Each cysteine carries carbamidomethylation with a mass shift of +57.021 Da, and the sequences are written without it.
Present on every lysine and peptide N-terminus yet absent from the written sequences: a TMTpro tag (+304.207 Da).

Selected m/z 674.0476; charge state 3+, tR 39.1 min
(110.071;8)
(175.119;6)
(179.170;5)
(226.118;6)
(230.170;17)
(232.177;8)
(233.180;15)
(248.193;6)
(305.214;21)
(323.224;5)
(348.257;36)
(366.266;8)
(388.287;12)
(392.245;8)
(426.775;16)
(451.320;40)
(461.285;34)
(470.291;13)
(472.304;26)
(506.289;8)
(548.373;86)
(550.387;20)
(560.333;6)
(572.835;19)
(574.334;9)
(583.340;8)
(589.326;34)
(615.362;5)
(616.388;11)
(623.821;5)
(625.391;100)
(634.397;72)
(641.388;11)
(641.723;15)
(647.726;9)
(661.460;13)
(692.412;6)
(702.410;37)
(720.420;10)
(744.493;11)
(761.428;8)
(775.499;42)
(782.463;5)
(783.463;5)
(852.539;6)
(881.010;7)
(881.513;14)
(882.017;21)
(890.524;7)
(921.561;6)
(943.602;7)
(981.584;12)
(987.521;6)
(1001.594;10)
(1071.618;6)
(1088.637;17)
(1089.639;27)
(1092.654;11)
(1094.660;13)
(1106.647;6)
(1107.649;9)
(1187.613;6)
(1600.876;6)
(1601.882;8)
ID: KDS[Phospho]PEPQVK
Probability correct: 99%
Not ruled out: nothing close
Modified residues: phosphorylation on S3; Monoisotopic mass: 2019.1223 Da; Mass error: -0.7 ppm; Bonds covered: 5 of 8; Protein: Calmin (CLMN, Q96JQ2); Residues: 617-625; Observed mass: 2019.121 Da
Fragment annotation:
451.32 → y1
550.39 → y2
775.50 → y4
1001.59 → y6
852.54 → b2
426.78 → b2++
921.56 → b3-H3PO4
461.29 → b3-H3PO4++
574.33 → b5-H3PO4++
641.39 → prec-H3PO4+++
305.21 → intact tag
641.72 → prec-H3PO4+++ M+1

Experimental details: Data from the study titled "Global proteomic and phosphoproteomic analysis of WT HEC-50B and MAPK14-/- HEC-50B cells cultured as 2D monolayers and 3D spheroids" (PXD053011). This one is from Homo sapiens. CSK lysis, reduction/alkylation, LysC/trypsin digestion, TMTpro 16plex labelling, pooling, high pH reversed-phase fractionation, Fe-NTA phosphopeptide enrichment; nanoLC on Aurora C18, 100 min gradient, Orbitrap Exploris 480 turboTMTpro, HCD. Experimental condition: strain: HEC-50B; material: cells; time: 12 days culture; extract: phosphopeptides (Fe-NTA enrichment); mixed conditions: wild type and MAPK14 knockout, 2D monolayer and 3D spheroid; fraction: 1. Digestion enzyme: trypsin. Spectra were acquired by HCD fragmentation; the instrument was Orbitrap Exploris 480.